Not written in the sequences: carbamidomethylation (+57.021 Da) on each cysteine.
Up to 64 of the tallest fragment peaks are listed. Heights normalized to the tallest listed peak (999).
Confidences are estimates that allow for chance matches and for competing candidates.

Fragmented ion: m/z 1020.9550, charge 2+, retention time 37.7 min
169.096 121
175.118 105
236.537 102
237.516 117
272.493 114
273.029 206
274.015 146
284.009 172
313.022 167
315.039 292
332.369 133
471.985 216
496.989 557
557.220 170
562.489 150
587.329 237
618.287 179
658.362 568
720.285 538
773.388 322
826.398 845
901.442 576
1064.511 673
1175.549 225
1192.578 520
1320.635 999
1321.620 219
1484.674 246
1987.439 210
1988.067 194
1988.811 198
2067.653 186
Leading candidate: GESDPAYQQYQDAANNLR at M+1 (strong, 90%)
Mods: none | Share of listed intensity explained: 61% | Bond coverage: 10 of 17 | Protein's organism: Homo sapiens | Precursor neutral mass: 2039.895 Da (M+1 peak)
Ion assignments: int PA (169.096), y1 (175.118), b6 (557.220), y5 (587.329), y6 (658.362), b7 (720.285), y7 (773.388), y14++ (826.398), y8 (901.442), y9 (1064.511), y10-NH3 (1175.549), y10 (1192.578), y11 (1320.635)

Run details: The specimen is from Homo sapiens. Proteins were proteolysed with trypsin. Acquired with HCD fragmentation.